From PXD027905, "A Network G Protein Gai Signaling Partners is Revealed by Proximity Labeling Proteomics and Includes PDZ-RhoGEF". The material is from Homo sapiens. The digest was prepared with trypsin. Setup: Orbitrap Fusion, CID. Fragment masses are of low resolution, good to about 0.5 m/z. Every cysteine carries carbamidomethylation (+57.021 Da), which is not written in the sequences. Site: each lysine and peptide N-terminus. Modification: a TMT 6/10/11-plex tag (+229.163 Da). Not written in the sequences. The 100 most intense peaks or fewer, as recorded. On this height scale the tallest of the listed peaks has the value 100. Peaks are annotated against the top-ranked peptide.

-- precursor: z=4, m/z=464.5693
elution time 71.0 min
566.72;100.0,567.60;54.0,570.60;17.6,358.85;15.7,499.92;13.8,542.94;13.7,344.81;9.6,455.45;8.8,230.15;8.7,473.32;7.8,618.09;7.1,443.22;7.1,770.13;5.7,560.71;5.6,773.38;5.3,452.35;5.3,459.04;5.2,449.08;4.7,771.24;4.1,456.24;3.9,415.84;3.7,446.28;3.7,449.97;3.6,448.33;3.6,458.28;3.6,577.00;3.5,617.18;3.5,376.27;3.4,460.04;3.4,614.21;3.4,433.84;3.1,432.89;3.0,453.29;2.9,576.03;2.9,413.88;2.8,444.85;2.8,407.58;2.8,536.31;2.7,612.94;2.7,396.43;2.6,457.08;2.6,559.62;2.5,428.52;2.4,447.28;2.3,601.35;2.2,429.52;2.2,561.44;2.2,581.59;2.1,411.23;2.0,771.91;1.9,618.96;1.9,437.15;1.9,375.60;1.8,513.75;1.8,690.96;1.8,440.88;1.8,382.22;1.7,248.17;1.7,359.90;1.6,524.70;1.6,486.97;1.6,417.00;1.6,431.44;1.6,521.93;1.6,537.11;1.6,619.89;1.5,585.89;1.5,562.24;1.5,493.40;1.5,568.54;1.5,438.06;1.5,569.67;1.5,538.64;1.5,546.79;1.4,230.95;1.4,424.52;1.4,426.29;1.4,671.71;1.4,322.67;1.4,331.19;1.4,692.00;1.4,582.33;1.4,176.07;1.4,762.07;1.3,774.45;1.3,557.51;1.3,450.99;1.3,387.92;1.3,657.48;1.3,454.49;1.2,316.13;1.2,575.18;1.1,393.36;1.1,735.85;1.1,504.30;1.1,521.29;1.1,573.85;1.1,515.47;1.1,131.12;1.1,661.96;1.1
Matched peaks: 358.85 (b2(2+)) | 376.27 (y1) | 473.32 (y2) | 499.92 (y7(3+)) | 570.60 (y6(2+))
Proposed peptide: EKPIVKPK (0.75)
Observed mass: 1854.248 Da